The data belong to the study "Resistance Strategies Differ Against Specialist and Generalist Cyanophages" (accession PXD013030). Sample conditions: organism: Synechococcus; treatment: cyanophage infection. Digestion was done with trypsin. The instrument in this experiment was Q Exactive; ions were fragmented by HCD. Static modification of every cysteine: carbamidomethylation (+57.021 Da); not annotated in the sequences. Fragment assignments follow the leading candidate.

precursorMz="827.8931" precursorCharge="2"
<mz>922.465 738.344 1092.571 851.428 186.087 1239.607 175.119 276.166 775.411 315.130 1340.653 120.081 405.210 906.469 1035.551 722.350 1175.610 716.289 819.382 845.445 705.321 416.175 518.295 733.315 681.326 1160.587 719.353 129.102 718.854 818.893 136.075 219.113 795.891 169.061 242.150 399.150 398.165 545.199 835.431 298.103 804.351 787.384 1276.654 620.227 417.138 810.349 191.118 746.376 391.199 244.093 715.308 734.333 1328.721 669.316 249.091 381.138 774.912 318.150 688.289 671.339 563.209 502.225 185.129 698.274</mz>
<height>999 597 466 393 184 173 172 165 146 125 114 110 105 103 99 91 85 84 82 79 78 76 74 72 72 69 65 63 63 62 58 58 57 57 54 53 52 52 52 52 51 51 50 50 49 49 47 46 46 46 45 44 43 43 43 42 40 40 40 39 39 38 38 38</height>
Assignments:
| m/z | ion |
|---|---|
| 175.119 | y(1) |
| 276.166 | y(2) |
| 405.210 | y(3) |
| 518.295 | y(4) |
| 681.326 | y(5) |
| 738.344 | y(6) |
| 851.428 | y(7) |
| 922.465 | y(8) |
| 1035.551 | y(9) |
| 1092.571 | y(10) |
| 1239.607 | y(11) |
| 1340.653 | y(12) |
| 186.087 | b(2) |
| 315.130 | b(3) |
| 416.175 | b(4) |
| 563.209 | b(5) |
| 733.315 | b(7) |
| 804.351 | b(8) |
| 1175.610 | y(11)-CH4SO |
| 1276.654 | y(12)-CH4SO |
| 169.061 | b(2)-NH3 |
| 298.103 | b(3)-NH3 |
| 398.165 | b(4)-H2O |
| 399.150 | b(4)-NH3 |
| 545.199 | b(5)-H2O |
| 669.316 | b(7)-CH4SO |
| 715.308 | b(7)-H2O |
| 716.289 | b(7)-NH3 |
| 705.321 | a(7) |
| 795.891 | prec-CH4SO(2+) |
| 818.893 | prec-H2O(2+) |
| 819.382 | prec-NH3(2+) |
| 185.129 | internal IA |
| 242.150 | internal GIA |
| 244.093 | internal NE |
| 249.091 | internal TM[+15.9949] |
| 318.150 | internal M[+15.9949]GI |
Putative peptide: ANETM[+15.9949]GIALGM[+31.9898]IETR [0.90]
Modifications: oxidation on M5 and dioxidation on M11
Precursor error: +0.9 ppm
Matched intensity: 76%
Bonds covered: 13 of 14
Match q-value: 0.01
Observed mass: 1653.772 Da
Residues the ladder does not order: A1-N2